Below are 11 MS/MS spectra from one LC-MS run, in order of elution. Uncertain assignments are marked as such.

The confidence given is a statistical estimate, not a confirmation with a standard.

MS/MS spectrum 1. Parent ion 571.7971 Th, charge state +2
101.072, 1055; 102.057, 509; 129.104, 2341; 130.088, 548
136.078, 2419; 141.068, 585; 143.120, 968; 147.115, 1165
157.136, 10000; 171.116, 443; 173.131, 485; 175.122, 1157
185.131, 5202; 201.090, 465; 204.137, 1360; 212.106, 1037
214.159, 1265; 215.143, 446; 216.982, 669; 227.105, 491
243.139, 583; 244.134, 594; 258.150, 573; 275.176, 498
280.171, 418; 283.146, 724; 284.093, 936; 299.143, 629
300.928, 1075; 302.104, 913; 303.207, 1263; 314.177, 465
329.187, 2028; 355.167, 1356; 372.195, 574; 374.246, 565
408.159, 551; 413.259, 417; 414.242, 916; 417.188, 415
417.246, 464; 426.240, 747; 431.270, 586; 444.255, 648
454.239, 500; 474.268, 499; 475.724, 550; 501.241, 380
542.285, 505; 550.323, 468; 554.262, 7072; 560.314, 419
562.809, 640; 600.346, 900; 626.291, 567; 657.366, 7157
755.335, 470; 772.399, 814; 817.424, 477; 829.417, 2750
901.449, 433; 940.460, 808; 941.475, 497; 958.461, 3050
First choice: no peptide assigned
Measured neutral mass: 1141.580 Da

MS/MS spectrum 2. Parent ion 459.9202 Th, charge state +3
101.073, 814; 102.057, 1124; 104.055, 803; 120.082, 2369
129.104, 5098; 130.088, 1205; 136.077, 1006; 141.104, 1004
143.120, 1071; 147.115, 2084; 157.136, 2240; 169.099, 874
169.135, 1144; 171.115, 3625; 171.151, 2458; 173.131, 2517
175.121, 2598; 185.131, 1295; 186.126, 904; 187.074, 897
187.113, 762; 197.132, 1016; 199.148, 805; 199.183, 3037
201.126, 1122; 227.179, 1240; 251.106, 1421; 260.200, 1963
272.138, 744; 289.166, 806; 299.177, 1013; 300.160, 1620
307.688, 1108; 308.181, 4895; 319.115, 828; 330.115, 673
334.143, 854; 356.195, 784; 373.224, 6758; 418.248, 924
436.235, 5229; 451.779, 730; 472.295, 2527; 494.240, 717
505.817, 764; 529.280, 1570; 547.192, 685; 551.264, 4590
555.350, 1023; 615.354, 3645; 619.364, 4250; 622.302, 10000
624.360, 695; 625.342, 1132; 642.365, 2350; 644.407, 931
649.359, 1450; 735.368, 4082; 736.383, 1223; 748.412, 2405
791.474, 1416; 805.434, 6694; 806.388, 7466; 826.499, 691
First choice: GKNTQLLADFNR selected as M+1
Reliability: 99%
Other contenders: none
Chemical formula: C59H97N19O19
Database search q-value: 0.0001
Measured neutral mass: 1376.739 Da (M+1 peak)
Peak labels:
y5+: 622.302
y3+: 436.235
y4+: 551.264
y1+: 175.121
immonium F: 120.082
b6+: 642.365
internal LAD: 300.160
b5+: 529.280
b6-NH3+: 625.342
b2+: 186.126
b2-NH3+: 169.099
internal ADF: 334.143
immonium Q: 101.073
y2+: 289.166
y2-NH3+: 272.138
b6-H2O+: 624.360

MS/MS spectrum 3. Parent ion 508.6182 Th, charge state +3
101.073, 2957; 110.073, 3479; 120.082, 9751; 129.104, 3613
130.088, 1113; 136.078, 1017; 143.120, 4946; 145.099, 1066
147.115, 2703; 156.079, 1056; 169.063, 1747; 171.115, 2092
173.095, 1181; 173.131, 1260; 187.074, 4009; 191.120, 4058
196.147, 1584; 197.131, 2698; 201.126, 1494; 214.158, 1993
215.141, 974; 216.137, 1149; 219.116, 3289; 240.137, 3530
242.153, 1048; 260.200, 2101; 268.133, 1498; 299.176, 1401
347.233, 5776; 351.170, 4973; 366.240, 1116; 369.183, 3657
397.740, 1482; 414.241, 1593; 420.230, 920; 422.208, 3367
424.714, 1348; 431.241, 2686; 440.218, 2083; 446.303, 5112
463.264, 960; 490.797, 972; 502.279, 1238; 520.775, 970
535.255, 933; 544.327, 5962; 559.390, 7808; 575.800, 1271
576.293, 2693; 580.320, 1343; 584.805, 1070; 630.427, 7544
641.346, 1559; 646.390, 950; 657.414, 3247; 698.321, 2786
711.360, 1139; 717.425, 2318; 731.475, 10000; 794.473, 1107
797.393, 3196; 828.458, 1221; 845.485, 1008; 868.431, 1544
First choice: QIIQDMHILAQGR selected as M+1
Reliability: 99%
Other contenders: none
Chemical formula: C65H111N21O19S
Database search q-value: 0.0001
Measured neutral mass: 1522.833 Da (M+1 peak)
Peak labels:
y5+: 544.327
immonium H: 110.073
y6+: 657.414
a1+: 101.073
y10-NH3++: 576.293
y4+: 431.241
a2+: 214.158
y11++: 641.346
y7++: 397.740
b7-H2O++: 424.714
b5-H2O+: 580.320
y10-H2O++: 575.800
parent-H2O+++: 502.279
b6-H2O+: 711.360
y7+: 794.473
y10++: 584.805
b2+: 242.153
y9++: 520.775
y8++: 463.264

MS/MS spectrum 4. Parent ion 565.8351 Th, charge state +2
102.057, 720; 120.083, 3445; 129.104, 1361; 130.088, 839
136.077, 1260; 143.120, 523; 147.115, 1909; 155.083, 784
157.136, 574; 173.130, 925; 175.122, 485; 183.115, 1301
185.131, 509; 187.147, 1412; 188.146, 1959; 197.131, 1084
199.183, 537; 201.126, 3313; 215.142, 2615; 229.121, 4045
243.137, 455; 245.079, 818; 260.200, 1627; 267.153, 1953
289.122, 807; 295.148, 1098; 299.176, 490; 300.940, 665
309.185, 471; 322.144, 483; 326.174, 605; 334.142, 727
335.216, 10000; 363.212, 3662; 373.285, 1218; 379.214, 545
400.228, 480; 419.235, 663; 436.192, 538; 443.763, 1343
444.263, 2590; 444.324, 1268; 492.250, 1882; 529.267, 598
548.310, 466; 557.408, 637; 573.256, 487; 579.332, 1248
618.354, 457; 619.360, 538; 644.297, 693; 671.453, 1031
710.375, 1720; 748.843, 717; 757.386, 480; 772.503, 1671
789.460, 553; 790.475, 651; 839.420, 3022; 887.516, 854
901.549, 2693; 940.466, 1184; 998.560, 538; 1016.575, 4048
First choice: IDETNLAILK selected as M+1
Reliability: 99%
Other contenders: none
Chemical formula: C50H88N12O17
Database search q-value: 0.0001
Measured neutral mass: 1129.656 Da (M+1 peak)
Peak labels:
y9+: 1016.575
b2+: 229.121
a2+: 201.126
y8+: 901.549
y1+: 147.115
y7+: 772.503
y2+: 260.200
y1-H2O+: 129.104
y4+: 444.324
y3+: 373.285
y6+: 671.453
y1-NH3+: 130.088
immonium E: 102.057
y5+: 557.408
y9-H2O+: 998.560
internal NLA: 299.176
b5+: 573.256
b7+: 757.386

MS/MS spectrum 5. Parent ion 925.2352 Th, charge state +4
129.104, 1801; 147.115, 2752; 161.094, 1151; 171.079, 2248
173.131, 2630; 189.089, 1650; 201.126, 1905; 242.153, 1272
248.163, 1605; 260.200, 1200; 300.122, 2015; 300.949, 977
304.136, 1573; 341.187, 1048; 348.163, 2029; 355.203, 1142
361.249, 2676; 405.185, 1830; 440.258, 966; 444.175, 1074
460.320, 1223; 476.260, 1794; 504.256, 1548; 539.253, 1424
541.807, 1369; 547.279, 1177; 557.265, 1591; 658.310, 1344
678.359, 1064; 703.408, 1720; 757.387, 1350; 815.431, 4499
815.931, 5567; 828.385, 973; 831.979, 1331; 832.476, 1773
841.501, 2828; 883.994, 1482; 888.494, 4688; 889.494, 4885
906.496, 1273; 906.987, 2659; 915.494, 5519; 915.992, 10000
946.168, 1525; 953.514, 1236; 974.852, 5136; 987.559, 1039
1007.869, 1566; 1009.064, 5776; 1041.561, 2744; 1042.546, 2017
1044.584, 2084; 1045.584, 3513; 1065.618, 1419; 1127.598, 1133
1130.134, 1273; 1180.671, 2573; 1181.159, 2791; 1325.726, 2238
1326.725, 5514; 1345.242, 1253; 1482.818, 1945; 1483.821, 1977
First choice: STESGLTVSM[+15.9949]NDVTELPEKPAILADAHQQVATVTK selected as M+1
Reliability: 85%
Other contenders: none
Chemical formula: C157H262N42O58S
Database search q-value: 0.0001
Measured neutral mass: 3696.912 Da (M+1 peak)
Peak labels:
y19++: 1009.064
y27+++: 974.852
y1+: 147.115
y29+++: 1041.561
y22++: 1180.671
b2-H2O+: 171.079
b3-H2O+: 300.122
y1-H2O+: 129.104
y16++ isotope: 832.476
b2+: 189.089
y2+: 248.163
b6-H2O+: 557.265
y28+++: 1007.869
y20++: 1065.618
y10++: 541.807
b8-H2O+: 757.387
b7-H2O+: 658.310
y16++: 831.979
y21++: 1130.134
a2+: 161.094
internal PEK: 355.203
b5-H2O+: 444.175

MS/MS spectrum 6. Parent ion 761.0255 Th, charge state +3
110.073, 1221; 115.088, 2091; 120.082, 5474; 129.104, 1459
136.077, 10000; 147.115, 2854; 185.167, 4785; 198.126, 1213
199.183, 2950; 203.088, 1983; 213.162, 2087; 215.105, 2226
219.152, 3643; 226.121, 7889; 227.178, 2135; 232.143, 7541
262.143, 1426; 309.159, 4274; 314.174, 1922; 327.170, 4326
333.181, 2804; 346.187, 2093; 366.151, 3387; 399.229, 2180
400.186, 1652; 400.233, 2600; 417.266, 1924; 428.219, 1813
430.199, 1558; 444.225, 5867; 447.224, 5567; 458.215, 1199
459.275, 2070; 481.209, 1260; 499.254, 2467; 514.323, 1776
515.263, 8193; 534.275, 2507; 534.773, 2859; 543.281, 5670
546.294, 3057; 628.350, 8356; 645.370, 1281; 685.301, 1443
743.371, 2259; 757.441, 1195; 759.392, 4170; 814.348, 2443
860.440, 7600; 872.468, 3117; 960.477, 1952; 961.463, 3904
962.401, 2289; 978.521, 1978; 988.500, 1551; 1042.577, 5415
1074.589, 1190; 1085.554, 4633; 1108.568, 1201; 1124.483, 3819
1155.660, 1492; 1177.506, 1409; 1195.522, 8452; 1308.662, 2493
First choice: EVDHGFEFYAPQTMIAPDGR selected as M+1
Reliability: 99%
Other contenders: none
Chemical formula: C102H146N26O32S
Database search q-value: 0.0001
Measured neutral mass: 2280.055 Da (M+1 peak)
Peak labels:
immonium Y: 136.077
b10+: 1195.522
y6+: 628.350
y5+: 515.263
internal PQ: 226.121
y8+: 860.440
y2+: 232.143
y4+: 444.225
y10++: 543.281
immonium F: 120.082
y10+: 1085.554
internal PQT: 327.170
internal PQT-H2O: 309.159
y7+: 759.392
b9+: 1124.483
y10-NH3++: 534.773
y10-H2O++: 534.275
b7+: 814.348
internal VD: 215.105
internal TMI: 346.187
y9+: 988.500
b6+: 685.301
b10-H2O+: 1177.506
b4+: 481.209
immonium H: 110.073
internal PQ-CO: 198.126
internal PQTM: 458.215

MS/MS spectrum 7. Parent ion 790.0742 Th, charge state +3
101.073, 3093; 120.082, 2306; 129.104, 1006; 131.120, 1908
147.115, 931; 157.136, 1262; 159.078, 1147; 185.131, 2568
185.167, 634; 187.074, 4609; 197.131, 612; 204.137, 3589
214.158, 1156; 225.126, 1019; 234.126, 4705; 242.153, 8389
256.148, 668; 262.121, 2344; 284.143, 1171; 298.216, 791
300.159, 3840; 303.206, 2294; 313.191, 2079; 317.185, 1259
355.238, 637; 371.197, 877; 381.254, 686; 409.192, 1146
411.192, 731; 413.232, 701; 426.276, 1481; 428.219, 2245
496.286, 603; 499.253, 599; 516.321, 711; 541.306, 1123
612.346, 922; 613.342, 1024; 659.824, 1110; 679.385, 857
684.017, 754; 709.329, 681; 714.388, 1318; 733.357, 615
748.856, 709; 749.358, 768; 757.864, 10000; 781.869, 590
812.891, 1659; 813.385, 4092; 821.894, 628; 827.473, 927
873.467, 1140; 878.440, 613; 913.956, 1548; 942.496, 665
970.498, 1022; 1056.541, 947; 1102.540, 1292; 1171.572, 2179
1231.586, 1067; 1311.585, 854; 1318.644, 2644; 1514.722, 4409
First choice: GELQIALQPWENDGHYNVVGK selected as M+1
Reliability: 99%
Other contenders: none
Chemical formula: C106H159N29O33
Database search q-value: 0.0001
Measured neutral mass: 2367.201 Da (M+1 peak)
Peak labels:
y13++: 757.864
internal LQ: 242.153
b2+: 187.074
y13+: 1514.722
y14-NH3++: 813.385
b3+: 300.159
y2+: 204.137
immonium Q: 101.073
internal IA: 185.131
y3+: 303.206
b4+: 428.219
internal QIA: 313.191
y14-H2O++: 812.891
y16++: 913.956
internal LQIA: 426.276
y10+: 1102.540
internal IA-CO: 157.136
internal PW: 284.143
internal LQ-CO: 214.158
a2+: 159.078
y8+: 873.467
b5+: 541.306
y11+: 1231.586
y17++: 970.498
y1-H2O+: 129.104
y1+: 147.115
b6+: 612.346
internal ELQ: 371.197
y6+: 679.385
internal IAL: 298.216
y13-NH3++: 749.358
b4-NH3+: 411.192
y5+: 516.321
y13-H2O++: 748.856
internal PW-CO: 256.148
internal LQI: 355.238
y14++: 821.894
y15++: 878.440

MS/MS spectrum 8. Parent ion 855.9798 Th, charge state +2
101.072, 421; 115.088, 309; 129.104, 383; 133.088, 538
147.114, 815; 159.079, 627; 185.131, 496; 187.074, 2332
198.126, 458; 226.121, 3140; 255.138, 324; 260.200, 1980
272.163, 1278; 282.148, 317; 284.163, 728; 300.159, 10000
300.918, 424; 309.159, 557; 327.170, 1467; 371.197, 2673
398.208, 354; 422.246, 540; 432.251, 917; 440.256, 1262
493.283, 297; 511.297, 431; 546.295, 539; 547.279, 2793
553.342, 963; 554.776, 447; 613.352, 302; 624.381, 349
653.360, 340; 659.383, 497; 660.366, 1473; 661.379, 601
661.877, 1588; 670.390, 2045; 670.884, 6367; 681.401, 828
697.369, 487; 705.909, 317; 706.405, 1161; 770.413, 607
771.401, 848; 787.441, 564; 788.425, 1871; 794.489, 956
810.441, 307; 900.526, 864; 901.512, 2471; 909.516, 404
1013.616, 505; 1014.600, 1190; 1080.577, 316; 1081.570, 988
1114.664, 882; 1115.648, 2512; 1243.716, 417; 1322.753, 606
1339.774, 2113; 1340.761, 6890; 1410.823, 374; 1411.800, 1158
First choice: DAIAPQTLIQIN[+0.9840]GDIK
Reliability: 98%
Other contenders: none
Chemical formula: C75H127N19O26
Mass error: +14.7 ppm
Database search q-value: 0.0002
Measured neutral mass: 1709.945 Da
Peak labels:
b3+: 300.159
y12+: 1340.761
y12++: 670.884
internal PQ: 226.121
y5+: 547.279
b4+: 371.197
y10+: 1115.648
y8+: 901.512
b2+: 187.074
y2+: 260.200
y7+: 788.425
y12-H2O++: 661.877
y6+: 660.366
internal PQT: 327.170
a3+: 272.163
internal PQTL: 440.256
y9+: 1014.600
y13++: 706.405
y13+: 1411.800
internal PQTLI: 553.342
y4+: 432.251
y7-NH3+: 771.401
internal PQTLIQ: 681.401
y1+: 147.114
a2+: 159.079
y7-H2O+: 770.413
y12-H2O+: 1322.753
internal PQT-H2O: 309.159
internal AI: 185.131
internal PQ-CO: 198.126
immonium Q: 101.072
y11+: 1243.716
y1-H2O+: 129.104
internal APQT: 398.208
b3-H2O+: 282.148
b8+: 810.441
y11-H2O++: 613.352

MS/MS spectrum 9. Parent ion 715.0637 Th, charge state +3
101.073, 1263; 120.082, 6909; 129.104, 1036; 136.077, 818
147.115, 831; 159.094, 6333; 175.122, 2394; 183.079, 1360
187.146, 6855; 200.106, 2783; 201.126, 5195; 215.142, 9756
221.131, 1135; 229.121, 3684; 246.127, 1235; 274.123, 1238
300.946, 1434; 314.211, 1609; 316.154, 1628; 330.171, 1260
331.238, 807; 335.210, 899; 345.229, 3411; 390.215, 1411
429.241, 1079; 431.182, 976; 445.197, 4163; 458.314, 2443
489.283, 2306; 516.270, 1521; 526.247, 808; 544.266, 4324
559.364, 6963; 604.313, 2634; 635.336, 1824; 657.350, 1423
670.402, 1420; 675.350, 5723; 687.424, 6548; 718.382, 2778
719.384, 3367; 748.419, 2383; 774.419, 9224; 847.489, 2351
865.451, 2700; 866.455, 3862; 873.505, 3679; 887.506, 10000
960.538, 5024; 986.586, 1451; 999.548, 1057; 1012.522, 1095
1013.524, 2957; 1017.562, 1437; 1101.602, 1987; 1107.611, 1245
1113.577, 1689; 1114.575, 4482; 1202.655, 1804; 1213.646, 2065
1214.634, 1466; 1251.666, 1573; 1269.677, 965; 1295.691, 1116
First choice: AQQVAHIVSTFSWQTLGLR selected as M+1
Reliability: 99%
Other contenders: none
Chemical formula: C97H152N28O27
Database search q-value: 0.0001
Measured neutral mass: 2142.169 Da (M+1 peak)
Peak labels:
y5+: 559.364
immonium F: 120.082
y6+: 687.424
immonium W: 159.094
y8+: 960.538
y7+: 873.505
y3+: 345.229
b13-H2O++: 719.384
b2+: 200.106
y4+: 458.314
y1+: 175.122
b7+: 748.419
b8+: 847.489
b6+: 635.336
b12-H2O+: 1251.666
b10-H2O+: 1017.562
y6-NH3+: 670.402
b2-NH3+: 183.079
immonium Q: 101.073
y9+: 1107.611
y11+: 1295.691
b12+: 1269.677
y6-H2O++: 335.210

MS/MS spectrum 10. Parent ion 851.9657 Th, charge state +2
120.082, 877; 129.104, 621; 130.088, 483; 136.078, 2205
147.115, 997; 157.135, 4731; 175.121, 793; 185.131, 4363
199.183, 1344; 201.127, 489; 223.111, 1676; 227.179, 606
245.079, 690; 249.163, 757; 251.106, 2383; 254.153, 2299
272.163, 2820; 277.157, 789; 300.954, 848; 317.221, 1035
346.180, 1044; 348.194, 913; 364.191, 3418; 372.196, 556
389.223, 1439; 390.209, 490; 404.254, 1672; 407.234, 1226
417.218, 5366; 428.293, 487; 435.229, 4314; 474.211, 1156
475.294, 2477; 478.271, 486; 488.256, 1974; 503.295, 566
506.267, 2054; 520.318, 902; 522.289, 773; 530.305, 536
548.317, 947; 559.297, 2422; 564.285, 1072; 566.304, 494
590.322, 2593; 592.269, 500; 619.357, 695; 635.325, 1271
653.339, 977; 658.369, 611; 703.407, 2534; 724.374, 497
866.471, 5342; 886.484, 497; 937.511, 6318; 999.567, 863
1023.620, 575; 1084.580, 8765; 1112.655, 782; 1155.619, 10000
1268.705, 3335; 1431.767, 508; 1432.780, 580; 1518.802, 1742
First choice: AISYLAFAYLDASGIK
Reliability: 99%
Other contenders: none
Chemical formula: C81H123N17O23
Mass error: +11.2 ppm
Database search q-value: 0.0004
Measured neutral mass: 1701.917 Da
Peak labels:
y11+: 1155.619
y10+: 1084.580
y9+: 937.511
b4-H2O+: 417.218
y8+: 866.471
a2+: 157.135
b2+: 185.131
b4+: 435.229
internal ISY: 364.191
y12+: 1268.705
b3+: 272.163
y6+: 590.322
y7+: 703.407
y5+: 475.294
internal SY: 251.106
b3-H2O+: 254.153
immonium Y: 136.078
y14+: 1518.802
internal SY-CO: 223.111
y4+: 404.254
a4+: 407.234
internal ISY-H2O: 346.180
y3+: 317.221
y1+: 147.115
b5+: 548.317
internal YLA: 348.194
a5+: 520.318
immonium F: 120.082
internal YL: 277.157
internal YL-CO: 249.163
b6+: 619.357
y1-H2O+: 129.104
y13+ isotope: 1432.780
b5-H2O+: 530.305
y13+: 1431.767
internal IS: 201.127
y1-NH3+: 130.088

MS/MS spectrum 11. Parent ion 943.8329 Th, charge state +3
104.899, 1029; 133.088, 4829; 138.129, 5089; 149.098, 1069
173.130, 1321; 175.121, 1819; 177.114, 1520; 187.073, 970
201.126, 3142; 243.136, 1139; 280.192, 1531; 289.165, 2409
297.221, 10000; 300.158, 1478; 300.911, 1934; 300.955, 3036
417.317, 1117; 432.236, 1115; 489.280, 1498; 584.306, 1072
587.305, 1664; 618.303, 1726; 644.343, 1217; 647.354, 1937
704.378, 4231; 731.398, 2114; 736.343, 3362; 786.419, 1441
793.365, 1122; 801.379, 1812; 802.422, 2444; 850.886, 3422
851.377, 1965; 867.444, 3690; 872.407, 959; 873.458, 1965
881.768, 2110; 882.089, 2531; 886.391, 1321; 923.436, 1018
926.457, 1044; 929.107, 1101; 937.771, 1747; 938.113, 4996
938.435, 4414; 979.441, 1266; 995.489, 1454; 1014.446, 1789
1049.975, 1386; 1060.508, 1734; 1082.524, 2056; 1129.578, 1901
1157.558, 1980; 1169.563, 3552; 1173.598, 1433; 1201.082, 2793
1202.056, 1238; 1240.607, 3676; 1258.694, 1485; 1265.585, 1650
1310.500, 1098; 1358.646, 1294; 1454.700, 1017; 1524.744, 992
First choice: SIGTATAQM[+15.9949]AQIIANVASSQYGGTSINR selected as M+3
Reliability: 70%
Other contenders: SIGTATAQM[+15.9949]AQIIAN[+0.9840]VASSQYGGTSINR selected as M+2 (confidence 15%)
Measured neutral mass: 2828.477 Da (M+3 peak)
Peak labels, assuming the first:
y7+: 704.378
y8+: 867.444
y12+: 1240.607
y11+: 1169.563
b2+: 201.126
y2+: 289.165
y10+: 1082.524
y6+: 647.354
y1+: 175.121
y4+: 489.280
y9+: 995.489
a2+: 173.130
b7-H2O+: 584.306
y15+: 1524.744

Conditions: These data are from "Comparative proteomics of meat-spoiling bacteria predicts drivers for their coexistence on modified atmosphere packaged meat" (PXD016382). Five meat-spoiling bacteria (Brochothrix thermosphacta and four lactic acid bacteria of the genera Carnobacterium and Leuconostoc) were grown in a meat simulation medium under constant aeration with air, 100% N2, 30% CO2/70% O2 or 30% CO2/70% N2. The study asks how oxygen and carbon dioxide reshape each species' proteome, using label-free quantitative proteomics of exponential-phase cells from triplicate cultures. Sample details: material: bacterial cells; medium: meat simulation medium; time: exponential growth phase. Enzyme used for proteolysis: trypsin. Peptides were fragmented with HCD and the spectra were recorded on Q Exactive HF-X.